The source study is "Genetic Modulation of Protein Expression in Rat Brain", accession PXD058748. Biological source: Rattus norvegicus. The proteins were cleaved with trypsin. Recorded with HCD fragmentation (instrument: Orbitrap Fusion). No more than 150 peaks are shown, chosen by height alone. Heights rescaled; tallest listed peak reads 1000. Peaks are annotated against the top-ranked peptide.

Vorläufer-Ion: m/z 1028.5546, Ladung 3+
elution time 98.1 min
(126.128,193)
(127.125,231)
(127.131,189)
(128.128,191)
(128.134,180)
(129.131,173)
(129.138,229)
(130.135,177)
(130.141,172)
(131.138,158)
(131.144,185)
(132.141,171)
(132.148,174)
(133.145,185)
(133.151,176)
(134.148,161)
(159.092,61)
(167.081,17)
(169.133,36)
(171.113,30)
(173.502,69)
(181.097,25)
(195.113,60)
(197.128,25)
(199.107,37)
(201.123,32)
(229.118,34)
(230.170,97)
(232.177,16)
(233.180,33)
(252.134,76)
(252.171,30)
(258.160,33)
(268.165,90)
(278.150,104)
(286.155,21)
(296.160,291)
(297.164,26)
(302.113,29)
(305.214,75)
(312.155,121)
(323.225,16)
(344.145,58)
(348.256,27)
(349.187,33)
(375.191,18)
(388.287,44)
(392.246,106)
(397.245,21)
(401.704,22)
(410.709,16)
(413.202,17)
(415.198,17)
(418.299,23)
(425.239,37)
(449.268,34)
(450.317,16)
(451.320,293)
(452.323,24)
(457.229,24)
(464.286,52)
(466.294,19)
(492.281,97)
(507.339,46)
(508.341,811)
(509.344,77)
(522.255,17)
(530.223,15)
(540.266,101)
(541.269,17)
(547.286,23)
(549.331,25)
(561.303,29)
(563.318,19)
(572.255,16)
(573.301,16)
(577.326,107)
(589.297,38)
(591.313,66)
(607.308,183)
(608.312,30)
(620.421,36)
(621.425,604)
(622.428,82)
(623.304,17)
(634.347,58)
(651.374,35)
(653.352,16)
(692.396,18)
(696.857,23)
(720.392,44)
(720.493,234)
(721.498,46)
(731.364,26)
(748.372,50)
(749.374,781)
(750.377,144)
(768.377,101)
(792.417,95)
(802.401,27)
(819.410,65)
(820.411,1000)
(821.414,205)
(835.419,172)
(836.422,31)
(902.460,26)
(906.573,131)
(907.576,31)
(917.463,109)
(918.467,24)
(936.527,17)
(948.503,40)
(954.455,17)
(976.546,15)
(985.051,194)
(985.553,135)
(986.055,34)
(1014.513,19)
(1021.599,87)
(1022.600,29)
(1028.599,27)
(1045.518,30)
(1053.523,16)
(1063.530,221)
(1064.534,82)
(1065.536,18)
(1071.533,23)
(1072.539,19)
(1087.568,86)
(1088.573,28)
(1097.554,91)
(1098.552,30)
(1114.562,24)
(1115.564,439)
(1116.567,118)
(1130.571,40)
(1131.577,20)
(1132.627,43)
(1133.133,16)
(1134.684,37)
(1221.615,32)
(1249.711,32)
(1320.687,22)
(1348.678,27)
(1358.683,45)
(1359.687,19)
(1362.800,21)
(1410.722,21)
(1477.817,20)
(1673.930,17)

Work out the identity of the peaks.
y1 451.32; y2 508.34; y3 621.43; y4 720.49; y5 906.57; y6 1021.60; y7 1134.68; y8 1249.71; y9 1362.80; y10 1477.82; y12 1673.93; y14++ 936.53; y15++ 985.05; y18++ 1132.63; b1 392.25; b2 449.27; b3 577.33; b4 634.35; b5 749.37; b6 820.41; b7 917.46; b8 1014.51; b9 1115.56; b12 1410.72; b5-H2O 731.36; b6-H2O 802.40; b9-H2O 1097.55; a3 549.33; a6 792.42; a9 1087.57; int. PV-CO 169.13; int. LG 171.11; int. PT-H2O 181.10; int. PP 195.11; int. PV 197.13; int. PT 199.11; int. DL-CO 201.12; int. DL 229.12; int. WV-CO 258.16; int. PPT-H2O 278.15; int. WV 286.16; int. PPT 296.16; int. DW 302.11; int. PVD 312.16; int. DLD 344.15; int. TPVD 413.20; int. LDW 415.20; int. PVDL 425.24; int. DLDL 457.23; int. PPTPV 492.28; int. DLDW 530.22; int. PVDLD 540.27; int. PPTPPT 591.31; int. PPTPVD 607.31; int. PVDLDL 653.35; imm. W 159.09; tag ion 305.21; reporter ion 126.13; reporter ion 127.13; reporter ion 127.13; reporter ion 128.13; reporter ion 128.13; reporter ion 129.13; reporter ion 129.14; reporter ion 130.14; reporter ion 130.14; reporter ion 131.14; reporter ion 131.14; reporter ion 132.14; reporter ion 132.15; reporter ion 133.15; reporter ion 133.15; reporter ion 134.15; int. PPT isotope 297.16; y1 isotope 452.32; y2 isotope 509.34; int. PVDLD isotope 541.27; int. PPTPVD isotope 608.31; y3 isotope 622.43; y4 isotope 721.50; b5 isotope 750.38; b6 isotope 821.41; y5 isotope 907.58; b7 isotope 918.47; y15++ isotope 985.55; y15++ 2nd isotope 986.06; y6 isotope 1022.60; a9 isotope 1088.57; b9-H2O isotope 1098.55; b9 isotope 1116.57; y18++ isotope 1133.13

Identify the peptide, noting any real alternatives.
(tmtpro)-SGQGDAPPTPPTPVDLDLDWVLGK(tmtpro) (near certain)

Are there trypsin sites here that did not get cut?
It has none.